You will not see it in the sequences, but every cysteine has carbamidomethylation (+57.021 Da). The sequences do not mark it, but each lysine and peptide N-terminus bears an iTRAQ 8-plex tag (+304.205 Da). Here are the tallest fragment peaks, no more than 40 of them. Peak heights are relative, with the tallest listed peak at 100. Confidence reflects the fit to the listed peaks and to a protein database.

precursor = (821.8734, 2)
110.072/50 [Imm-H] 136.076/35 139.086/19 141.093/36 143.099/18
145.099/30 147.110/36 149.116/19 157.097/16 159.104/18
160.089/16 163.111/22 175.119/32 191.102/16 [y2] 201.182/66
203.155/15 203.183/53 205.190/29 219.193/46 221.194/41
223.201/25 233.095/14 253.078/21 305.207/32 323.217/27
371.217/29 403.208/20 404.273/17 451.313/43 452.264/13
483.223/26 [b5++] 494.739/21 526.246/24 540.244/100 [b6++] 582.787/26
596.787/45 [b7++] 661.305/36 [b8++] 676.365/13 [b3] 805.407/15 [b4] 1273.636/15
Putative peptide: FSHECNLEMTA - 0.99
Modified residues: only the fixed ones
Elemental formula: C62[13C]7H107N18[15N]O23S2
Calculated mass: 1641.7434 Da
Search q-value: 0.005
Source protein: Angiotensin-converting enzyme (C7M84_002895, A0A3R7PPB7)
Residues: 8-18
Taxon: Penaeus vannamei

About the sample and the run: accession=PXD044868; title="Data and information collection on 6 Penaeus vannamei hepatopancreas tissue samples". The origin of the sample is Penaeus vannamei. Sample details: material: hepatopancreas; treatment: white spot syndrome virus infection; time: 12 h post infection. Protein digestion was performed with trypsin. The mass spectrometer used for acquisition was Q Exactive HF.